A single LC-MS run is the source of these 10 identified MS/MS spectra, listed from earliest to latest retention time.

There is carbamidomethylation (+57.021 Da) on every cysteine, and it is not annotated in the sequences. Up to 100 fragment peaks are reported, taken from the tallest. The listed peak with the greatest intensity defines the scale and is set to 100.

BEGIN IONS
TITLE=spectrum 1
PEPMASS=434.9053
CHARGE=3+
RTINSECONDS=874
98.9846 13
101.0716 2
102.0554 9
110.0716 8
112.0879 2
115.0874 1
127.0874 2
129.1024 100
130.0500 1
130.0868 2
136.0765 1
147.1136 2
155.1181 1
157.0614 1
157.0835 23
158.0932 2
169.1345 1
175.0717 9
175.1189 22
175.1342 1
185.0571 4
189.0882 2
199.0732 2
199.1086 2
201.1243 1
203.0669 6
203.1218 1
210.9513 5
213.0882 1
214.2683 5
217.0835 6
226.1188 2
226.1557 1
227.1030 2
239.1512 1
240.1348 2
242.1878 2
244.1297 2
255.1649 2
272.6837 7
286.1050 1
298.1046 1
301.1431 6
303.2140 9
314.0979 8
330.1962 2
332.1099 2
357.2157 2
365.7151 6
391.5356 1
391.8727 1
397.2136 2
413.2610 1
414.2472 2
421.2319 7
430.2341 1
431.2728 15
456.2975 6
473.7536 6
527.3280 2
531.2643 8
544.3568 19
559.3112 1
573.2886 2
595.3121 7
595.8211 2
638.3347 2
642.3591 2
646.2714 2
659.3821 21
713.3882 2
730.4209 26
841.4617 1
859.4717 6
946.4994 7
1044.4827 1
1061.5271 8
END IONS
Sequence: LKDSEADLQKR
Confidence in the match: 99%
PTMs: none; Bond coverage: 10 of 10; Source protein: Septin-7 (DPMN_193082, A0A9D3Y618); Protein positions: 431-441
Interpreted peaks: 101.07 (Imm-Q), 102.06 (Imm-E), 112.09 (Imm-R-NH3), 158.09 (y1-NH3), 175.07 (int(DS-CO)), 175.12 (y1), 185.06 (int(DS-H2O)), 189.09 (int(SE-CO)), 199.07 (int(SE-H2O)), 203.07 (int(DS)), 217.08 (int(SE)), 242.19 (b2), 244.13 (int(KD)), 272.68 (y4++), 303.21 (y2), 314.10 (int(DSE-H2O)), 330.20 (y5++), 332.11 (int(DSE)), 357.22 (b3), 365.72 (y6++), 397.21 (y10+++), 413.26 (y3-H2O), 414.25 (y3-NH3), 421.23 (y7-H2O++), 430.23 (y7++), 431.27 (y3), 473.75 (y8++), 527.33 (y4-NH3), 531.26 (y9++), 544.36 (y4), 573.29 (b5), 595.31 (y10++), 642.36 (y5-NH3), 659.38 (y5), 713.39 (y6-NH3), 730.42 (y6), 841.46 (y7-H2O), 859.47 (y7), 946.50 (y8), 1044.48 (y9-NH3), 1061.53 (y9)

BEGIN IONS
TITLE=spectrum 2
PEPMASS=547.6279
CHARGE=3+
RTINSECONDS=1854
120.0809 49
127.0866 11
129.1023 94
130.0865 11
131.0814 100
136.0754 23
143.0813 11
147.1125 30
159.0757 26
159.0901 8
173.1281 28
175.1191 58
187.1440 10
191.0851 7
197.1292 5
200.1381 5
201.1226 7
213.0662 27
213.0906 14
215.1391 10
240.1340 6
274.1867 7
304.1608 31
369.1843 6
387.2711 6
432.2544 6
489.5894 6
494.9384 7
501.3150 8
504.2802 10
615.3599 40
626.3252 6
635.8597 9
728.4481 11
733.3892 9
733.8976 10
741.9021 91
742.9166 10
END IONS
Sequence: SAPDREKEINNLVR
Confidence in the match: 99%
PTMs: none; Bond coverage: 8 of 13
Interpreted peaks: 131.08 (a2), 159.08 (b2), 175.12 (y1), 274.19 (y2), 387.27 (y3), 494.94 (y12+++), 501.32 (y4), 615.36 (y5), 626.33 (int(PDREK)), 635.86 (y10++), 728.45 (y6), 733.39 (y12-NH3++), 733.90 (b13++), 741.90 (y12++)

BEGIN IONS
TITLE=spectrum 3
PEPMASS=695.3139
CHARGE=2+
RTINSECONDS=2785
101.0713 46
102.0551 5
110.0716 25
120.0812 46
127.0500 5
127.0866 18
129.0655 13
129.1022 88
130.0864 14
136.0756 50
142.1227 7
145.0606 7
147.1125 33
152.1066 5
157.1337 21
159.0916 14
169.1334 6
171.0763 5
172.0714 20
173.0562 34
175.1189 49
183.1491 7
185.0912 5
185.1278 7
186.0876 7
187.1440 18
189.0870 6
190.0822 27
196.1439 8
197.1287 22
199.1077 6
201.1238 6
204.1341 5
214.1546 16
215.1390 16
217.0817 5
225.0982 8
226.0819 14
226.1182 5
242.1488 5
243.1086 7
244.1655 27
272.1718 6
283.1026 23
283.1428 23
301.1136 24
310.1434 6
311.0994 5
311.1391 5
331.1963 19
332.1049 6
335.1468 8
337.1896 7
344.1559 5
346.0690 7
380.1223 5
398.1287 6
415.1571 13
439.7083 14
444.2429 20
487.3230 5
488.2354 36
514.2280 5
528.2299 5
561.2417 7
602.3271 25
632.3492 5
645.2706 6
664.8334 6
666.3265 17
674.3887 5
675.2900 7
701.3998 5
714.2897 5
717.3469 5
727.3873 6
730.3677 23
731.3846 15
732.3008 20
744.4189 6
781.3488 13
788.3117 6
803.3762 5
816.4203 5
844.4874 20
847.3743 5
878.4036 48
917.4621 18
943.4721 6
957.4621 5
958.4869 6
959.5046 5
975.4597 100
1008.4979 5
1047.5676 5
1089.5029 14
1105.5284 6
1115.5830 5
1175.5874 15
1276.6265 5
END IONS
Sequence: DGQNPPDGFMSPK
Confidence in the match: 90%
PTMs: none; Bond coverage: 9 of 12; Source protein: Uncharacterized protein (DPMN_027140, A0A9D4LU75); Protein positions: 580-592
Interpreted peaks: 101.07 (Imm-Q), 120.08 (Imm-F), 129.10 (y1-H2O), 130.09 (y1-NH3), 145.06 (a2), 147.11 (y1), 173.06 (b2), 244.17 (y2), 283.10 (b3-H2O), 301.11 (b3), 331.20 (y3), 398.13 (b4-NH3), 415.16 (b4), 439.71 (y8++), 488.24 (y9++), 514.23 (int(PPDGF)), 645.27 (int(PPDGFM)), 666.33 (y6), 781.35 (y7), 878.40 (y8), 975.46 (y9), 1089.50 (y10)

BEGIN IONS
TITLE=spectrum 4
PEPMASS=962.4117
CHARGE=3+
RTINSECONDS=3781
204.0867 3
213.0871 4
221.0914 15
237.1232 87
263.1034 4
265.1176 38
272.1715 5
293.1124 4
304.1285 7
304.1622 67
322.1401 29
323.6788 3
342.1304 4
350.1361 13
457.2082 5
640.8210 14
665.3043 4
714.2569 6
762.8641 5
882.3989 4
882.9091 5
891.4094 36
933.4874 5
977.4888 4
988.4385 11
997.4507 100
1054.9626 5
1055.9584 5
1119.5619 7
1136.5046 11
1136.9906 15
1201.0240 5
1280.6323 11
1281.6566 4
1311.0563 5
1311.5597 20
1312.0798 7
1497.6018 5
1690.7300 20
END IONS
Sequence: TYGYEYDPDEEQDFAEMVKRDER
Confidence in the match: 90%
PTMs: none; Bond coverage: 10 of 22; Source protein: Reticulocalbin-3 (DPMN_033886, A0A9D4M4L9); Protein positions: 135-157
Interpreted peaks: 213.09 (int(DP)), 221.09 (int(YG)), 237.12 (a2), 263.10 (int(DF)), 265.12 (b2), 293.11 (int(YE)), 304.13 (b3-H2O), 304.16 (y2), 322.14 (b3), 342.13 (int(PDE)), 350.14 (int(GYE)), 640.82 (y10++), 714.26 (int(PDEEQD)), 882.40 (y14-H2O++), 882.91 (y14-NH3++), 891.41 (y14++), 933.49 (y7), 988.44 (y16-H2O++), 997.45 (y16++), 1054.96 (y17++), 1136.50 (y18++), 1201.02 (y19++), 1280.63 (y10), 1311.06 (y21++)

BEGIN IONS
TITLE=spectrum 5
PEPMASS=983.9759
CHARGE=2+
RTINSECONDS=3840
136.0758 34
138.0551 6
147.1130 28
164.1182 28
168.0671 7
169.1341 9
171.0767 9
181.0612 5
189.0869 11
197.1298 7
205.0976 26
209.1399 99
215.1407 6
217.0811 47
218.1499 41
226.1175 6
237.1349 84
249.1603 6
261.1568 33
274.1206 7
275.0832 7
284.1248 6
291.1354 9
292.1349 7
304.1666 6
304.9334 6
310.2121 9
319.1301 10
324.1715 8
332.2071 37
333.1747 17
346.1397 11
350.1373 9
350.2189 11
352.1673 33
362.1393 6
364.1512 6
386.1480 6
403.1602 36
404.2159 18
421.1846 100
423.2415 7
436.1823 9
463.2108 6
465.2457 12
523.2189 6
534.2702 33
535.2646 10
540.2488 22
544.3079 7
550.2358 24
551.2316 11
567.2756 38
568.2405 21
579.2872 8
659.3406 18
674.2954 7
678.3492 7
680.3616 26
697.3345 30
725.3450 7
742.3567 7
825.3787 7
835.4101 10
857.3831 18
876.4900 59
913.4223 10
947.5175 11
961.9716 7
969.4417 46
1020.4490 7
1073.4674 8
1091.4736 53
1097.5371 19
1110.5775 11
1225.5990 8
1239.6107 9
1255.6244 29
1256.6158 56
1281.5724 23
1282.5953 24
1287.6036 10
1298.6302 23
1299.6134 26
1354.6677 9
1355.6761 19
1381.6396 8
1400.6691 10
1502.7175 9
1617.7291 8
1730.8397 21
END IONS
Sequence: HVLDNYDYAPVLYADAK
Confidence in the match: 90%
PTMs: none; Bond coverage: 14 of 16; Source protein: Uncharacterized protein (DPMN_041603, A0A9D4HW75); Protein positions: 195-211
Interpreted peaks: 136.08 (Imm-Y), 147.11 (y1), 169.13 (int(PV-CO)), 197.13 (int(PV)), 209.14 (a2), 218.15 (y2), 237.13 (b2), 310.21 (int(PVL)), 332.21 (b3-H2O), 333.17 (y3), 350.14 (int(DYA)), 350.22 (b3), 404.22 (y4), 465.25 (b4), 567.28 (y5), 579.29 (b5), 659.34 (int(PVLYAD)), 680.36 (y6), 742.36 (b6), 857.38 (b7), 876.49 (y8), 947.52 (y9), 1020.45 (b8), 1073.47 (b9-H2O), 1091.47 (b9), 1110.58 (y10), 1225.60 (y11), 1287.60 (b11), 1400.67 (b12), 1502.72 (y13), 1617.73 (y14), 1730.84 (y15)

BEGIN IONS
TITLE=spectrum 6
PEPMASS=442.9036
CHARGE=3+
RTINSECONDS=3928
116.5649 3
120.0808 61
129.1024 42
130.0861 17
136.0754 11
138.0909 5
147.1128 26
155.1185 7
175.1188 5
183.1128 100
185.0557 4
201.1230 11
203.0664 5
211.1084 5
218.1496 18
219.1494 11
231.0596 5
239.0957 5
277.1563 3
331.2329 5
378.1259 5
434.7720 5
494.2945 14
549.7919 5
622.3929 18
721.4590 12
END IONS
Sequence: EVDDFVKYLAK
Confidence in the match: 99%
PTMs: none; Bond coverage: 8 of 10; Source protein: Protein disulfide-isomerase (DPMN_114495, A0A9D4QRL5); Protein positions: 455-465
Interpreted peaks: 120.08 (Imm-F), 129.10 (y1-H2O), 130.09 (y1-NH3), 136.08 (Imm-Y), 147.11 (y1), 201.12 (a2), 203.07 (int(DD-CO)), 211.11 (b2-H2O), 218.15 (y2), 231.06 (int(DD)), 277.16 (int(YL)), 331.23 (y3), 378.13 (int(DDF)), 434.77 (y7++), 494.29 (y4), 549.79 (y9++), 622.39 (y5), 721.46 (y6)

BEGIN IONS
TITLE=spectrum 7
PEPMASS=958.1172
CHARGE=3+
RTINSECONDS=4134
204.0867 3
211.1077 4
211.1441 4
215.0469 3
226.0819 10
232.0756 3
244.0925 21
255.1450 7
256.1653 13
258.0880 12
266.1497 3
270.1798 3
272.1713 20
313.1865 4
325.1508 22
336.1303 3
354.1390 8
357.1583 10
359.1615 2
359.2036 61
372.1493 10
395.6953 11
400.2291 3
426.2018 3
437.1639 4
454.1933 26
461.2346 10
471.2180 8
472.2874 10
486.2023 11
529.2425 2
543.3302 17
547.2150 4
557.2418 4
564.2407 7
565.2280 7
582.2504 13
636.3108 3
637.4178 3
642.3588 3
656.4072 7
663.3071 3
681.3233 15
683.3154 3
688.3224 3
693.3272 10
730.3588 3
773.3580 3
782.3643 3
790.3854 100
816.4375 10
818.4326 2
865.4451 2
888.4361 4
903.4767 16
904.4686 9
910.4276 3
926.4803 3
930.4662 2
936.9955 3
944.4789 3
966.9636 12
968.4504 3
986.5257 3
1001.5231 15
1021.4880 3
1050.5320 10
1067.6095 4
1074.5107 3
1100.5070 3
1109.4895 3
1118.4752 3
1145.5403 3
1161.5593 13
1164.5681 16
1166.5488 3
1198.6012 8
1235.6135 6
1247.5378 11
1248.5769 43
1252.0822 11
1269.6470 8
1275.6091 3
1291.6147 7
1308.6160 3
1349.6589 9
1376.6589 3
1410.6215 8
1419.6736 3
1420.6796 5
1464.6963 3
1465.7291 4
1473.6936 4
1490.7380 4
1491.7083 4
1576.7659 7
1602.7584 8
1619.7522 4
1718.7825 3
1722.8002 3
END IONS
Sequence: VKLSTDGNDDSDYINANFLPGYNSPR
Confidence in the match: 99%
PTMs: none; Bond coverage: 11 of 25; Source protein: protein-tyrosine-phosphatase (DPMN_013076, A0A9D4N782); Protein positions: 546-571
Interpreted peaks: 211.14 (b2-NH3), 255.15 (y2-NH3), 256.17 (b5-H2O++), 272.17 (y2), 359.20 (y3), 395.70 (y7++), 636.31 (y5), 693.33 (y6), 773.36 (y7-NH3), 790.39 (y7), 903.48 (y8), 1050.53 (y9), 1164.57 (y10), 1235.61 (y11), 1247.54 (b12), 1248.58 (b23-H2O++), 1349.66 (y12), 1722.80 (y15-H2O)

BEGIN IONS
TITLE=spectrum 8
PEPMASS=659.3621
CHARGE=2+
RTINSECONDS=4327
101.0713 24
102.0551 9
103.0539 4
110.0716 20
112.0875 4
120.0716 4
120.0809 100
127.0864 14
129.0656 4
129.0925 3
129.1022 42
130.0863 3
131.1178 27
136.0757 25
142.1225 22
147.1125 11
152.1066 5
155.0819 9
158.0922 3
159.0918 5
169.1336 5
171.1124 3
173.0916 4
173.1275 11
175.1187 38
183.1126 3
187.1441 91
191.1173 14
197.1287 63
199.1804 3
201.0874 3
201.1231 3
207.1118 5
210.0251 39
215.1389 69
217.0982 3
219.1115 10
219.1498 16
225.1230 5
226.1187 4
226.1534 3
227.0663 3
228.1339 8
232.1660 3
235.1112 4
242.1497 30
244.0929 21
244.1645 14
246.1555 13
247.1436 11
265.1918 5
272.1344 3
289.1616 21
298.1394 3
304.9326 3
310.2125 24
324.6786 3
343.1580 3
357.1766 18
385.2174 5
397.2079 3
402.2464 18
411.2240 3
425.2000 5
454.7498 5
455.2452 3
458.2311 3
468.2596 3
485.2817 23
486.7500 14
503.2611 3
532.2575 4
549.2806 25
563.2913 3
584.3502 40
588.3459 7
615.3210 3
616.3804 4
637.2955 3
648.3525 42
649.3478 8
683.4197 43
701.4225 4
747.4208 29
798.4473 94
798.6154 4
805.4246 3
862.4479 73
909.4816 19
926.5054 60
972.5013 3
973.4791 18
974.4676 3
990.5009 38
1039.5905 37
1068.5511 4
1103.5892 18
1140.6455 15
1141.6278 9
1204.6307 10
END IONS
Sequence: ITLQDVVM(ox)LNR
Confidence in the match: 99%
PTMs: oxidation on M8; Bond coverage: 10 of 10; Source protein: Ras GTPase-activating-like protein IQGAP1 (DPMN_106592, A0A9D4K591); Protein positions: 1047-1057
Interpreted peaks: 101.07 (Imm-Q), 112.09 (Imm-R-NH3), 158.09 (y1-NH3), 175.12 (y1), 187.14 (a2), 197.13 (b2-H2O), 215.14 (b2), 272.13 (y2-NH3), 289.16 (y2), 310.21 (b3-H2O), 324.68 (y5++), 357.18 (int(LQD)), 385.22 (y3-NH3), 402.25 (y3), 485.28 (y4-CH4SO), 486.75 (y8-H2O++), 532.26 (y4-NH3), 549.28 (y4), 584.35 (y5-CH4SO), 648.35 (y5), 683.42 (y6-CH4SO), 747.42 (y6), 798.45 (y7-CH4SO), 862.45 (y7), 926.51 (y8-CH4SO), 972.50 (y8-H2O), 973.48 (y8-NH3), 990.50 (y8), 1039.59 (y9-CH4SO), 1103.59 (y9), 1204.63 (y10)

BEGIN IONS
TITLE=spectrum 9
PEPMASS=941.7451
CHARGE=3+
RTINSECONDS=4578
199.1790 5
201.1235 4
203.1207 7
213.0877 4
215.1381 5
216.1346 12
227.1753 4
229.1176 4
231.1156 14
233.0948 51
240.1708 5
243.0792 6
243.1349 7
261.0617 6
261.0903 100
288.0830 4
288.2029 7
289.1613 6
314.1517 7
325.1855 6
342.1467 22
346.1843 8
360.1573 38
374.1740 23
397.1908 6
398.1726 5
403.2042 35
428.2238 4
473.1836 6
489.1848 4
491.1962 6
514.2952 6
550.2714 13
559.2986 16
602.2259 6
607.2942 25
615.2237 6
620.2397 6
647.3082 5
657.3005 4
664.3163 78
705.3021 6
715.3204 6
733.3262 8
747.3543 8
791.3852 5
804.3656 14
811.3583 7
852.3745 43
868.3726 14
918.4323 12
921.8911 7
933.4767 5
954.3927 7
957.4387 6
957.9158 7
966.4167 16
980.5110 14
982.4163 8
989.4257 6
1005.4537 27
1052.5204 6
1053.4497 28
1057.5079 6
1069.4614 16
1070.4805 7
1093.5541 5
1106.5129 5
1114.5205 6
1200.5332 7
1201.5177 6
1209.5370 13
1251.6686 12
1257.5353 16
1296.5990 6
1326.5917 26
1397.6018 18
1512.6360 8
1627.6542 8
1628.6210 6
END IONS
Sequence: EMVMELLASKDDGM(ox)GFSNGMGGFGGGGR
Confidence in the match: 95%
PTMs: oxidation on M14; Bond coverage: 16 of 27; Source protein: K Homology domain-containing protein (DPMN_150610, A0A9D4FE32); Protein positions: 258-285
Interpreted peaks: 199.18 (int(LL-CO)), 203.12 (int(MV-CO)), 215.14 (int(EL-CO)), 216.13 (int(SK)), 227.18 (int(LL)), 231.12 (int(MV)), 233.09 (a2), 243.08 (b2-H2O), 243.13 (int(EL)), 261.09 (b2), 288.08 (int(DDG)), 289.16 (y3), 342.15 (b3-H2O), 346.18 (y4), 360.16 (b3), 374.17 (int(MEL)), 403.20 (y5), 473.18 (b4-H2O), 491.20 (b4), 550.27 (y6), 602.23 (b5-H2O), 607.29 (y7), 620.24 (b5), 664.32 (y8), 715.32 (b6-H2O), 733.33 (b6), 852.37 (y10), 966.42 (y11), 1053.45 (y12), 1200.53 (y13), 1257.54 (y14), 1397.60 (y16-CH4SO), 1627.65 (y18-CH4SO)

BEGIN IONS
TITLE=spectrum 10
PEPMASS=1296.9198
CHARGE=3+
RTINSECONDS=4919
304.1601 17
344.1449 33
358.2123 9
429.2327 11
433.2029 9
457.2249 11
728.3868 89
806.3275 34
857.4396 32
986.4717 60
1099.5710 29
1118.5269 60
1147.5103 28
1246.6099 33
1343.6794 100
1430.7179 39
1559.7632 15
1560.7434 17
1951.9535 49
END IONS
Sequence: IDDIYGDQNLVCSCPPMSTYESPFIEEPVVEER
Confidence in the match: 90%
PTMs: only the fixed ones; Bond coverage: 14 of 32; Source protein: glycine dehydrogenase (aminomethyl-transferring) (DPMN_105065, A0A9D4HCN5); Protein positions: 427-459
Interpreted peaks: 304.16 (y2), 344.14 (b3), 358.21 (int(PFI)), 429.23 (a4), 433.20 (y3), 457.22 (b4), 728.39 (y6), 857.44 (y7), 986.47 (y8), 1099.57 (y9), 1118.53 (y19++), 1147.51 (b10), 1246.61 (b11), 1343.68 (y11), 1430.72 (y12), 1559.76 (y13)

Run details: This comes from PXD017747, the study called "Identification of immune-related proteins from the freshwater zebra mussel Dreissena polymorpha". The sample analysed here came from Dreissena polymorpha. The protease here was trypsin. Instrument: Q Exactive HF.